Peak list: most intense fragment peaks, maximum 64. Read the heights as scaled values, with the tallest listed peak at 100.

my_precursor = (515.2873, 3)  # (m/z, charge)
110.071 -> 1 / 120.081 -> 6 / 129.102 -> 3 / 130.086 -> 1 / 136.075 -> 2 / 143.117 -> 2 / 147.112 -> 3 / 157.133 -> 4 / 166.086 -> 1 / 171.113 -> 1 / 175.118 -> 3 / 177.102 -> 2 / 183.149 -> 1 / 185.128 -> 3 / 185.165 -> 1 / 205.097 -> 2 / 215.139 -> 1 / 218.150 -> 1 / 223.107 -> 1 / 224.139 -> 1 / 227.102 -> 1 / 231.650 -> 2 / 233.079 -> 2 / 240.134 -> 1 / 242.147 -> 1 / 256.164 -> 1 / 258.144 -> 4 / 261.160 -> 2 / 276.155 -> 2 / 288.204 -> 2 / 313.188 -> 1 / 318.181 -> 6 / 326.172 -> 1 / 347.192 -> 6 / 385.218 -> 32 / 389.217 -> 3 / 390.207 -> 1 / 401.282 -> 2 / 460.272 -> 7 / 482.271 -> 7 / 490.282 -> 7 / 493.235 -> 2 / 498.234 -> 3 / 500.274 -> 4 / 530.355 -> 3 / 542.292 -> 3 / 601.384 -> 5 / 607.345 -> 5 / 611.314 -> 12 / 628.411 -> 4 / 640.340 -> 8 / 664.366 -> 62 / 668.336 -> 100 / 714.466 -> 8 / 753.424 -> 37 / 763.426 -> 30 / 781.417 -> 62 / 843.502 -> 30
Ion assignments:
imm F: 120.081
y1-H2O: 129.102
y1-NH3: 130.086
internal-GL-CO: 143.117
y1: 147.112
internal-LA-CO: 157.133
internal-GL: 171.113
internal-GF-CO: 177.102
internal-LA: 185.128
internal-GF: 205.097
internal-PE: 227.102
y2-H2O: 258.144
internal-FL: 261.160
y2: 276.155
internal-GFL: 318.181
internal-IDP: 326.172
y3: 347.192
b3: 385.218
internal-GFLA: 389.217
y4: 460.272
b4: 482.271
y5: 607.345
b5: 611.314
a6: 640.340
y6: 664.366
b6: 668.336
a7: 753.424
y7: 763.426
b7: 781.417
Best candidate: RIDPEGLVGFLAEK (0.99)
Mods: none | Chemical formula: C70H114N18O21 | Calculated mass: 1542.8406 Da | Share of listed intensity explained: 81% | Cleavages seen: 11 of 13 | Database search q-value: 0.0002 | Source protein: Uncharacterized protein (PPAR00522_LOCUS6965, A0A7S0UZT2) | Position in protein: 129-142 | Measured neutral mass: 1542.840 Da | Order not fixed by the main ion series: R1-D3

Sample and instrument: Organism of origin: Polytomella sp. SAG 198.80. Proteins were cut into peptides with trypsin. Instrument of acquisition: Q Exactive HF.